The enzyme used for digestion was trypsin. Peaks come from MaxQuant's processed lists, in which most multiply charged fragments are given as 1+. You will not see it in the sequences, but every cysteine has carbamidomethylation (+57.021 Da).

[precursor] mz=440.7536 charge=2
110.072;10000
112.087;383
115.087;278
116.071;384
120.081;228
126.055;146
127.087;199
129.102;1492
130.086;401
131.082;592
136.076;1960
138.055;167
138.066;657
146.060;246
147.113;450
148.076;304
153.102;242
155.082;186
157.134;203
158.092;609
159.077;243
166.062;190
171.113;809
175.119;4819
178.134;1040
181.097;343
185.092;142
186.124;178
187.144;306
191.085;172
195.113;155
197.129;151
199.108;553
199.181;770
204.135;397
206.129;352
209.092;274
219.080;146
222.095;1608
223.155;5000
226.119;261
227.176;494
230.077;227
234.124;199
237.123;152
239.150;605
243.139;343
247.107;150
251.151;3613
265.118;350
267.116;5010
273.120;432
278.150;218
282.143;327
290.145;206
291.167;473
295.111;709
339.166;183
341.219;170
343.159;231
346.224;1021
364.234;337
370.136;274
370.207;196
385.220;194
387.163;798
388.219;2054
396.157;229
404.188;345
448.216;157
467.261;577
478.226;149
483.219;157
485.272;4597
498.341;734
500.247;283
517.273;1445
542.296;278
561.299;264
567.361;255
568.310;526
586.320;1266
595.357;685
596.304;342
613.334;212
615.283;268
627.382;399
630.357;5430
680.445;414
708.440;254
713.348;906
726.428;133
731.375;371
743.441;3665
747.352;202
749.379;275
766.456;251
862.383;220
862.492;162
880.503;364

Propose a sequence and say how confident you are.
HLIINDR (prob. 99%)

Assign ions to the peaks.
- y1, 175.119
- y2, 290.145
- y3, 404.188
- y4, 517.273
- y5, 630.357
- y6, 743.441
- b2, 251.151
- b3, 364.234
- y1-NH3, 158.092
- y2-NH3, 273.120
- y3-NH3, 387.163
- y4-NH3, 500.247
- y5-NH3, 613.334
- b3-H2O, 346.224
- a2, 223.155
- precursor, 880.503
- internal-LI-CO, 199.181
- internal-LI, 227.176
- internal-ND, 230.077
- internal-IIN, 341.219
- internal-IND, 343.159
- imm(H), 110.072
- imm(R-NH3), 112.087

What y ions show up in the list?
y1, y2, y3, y4, y5 and y6.

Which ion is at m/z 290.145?
At m/z 290.145: y2, corresponding to the last 2 residues (DR), charge 1+.

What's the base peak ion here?
The signal at m/z 110.072 is annotated imm(H): the immonium ion of histidine.

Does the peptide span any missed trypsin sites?
No, none.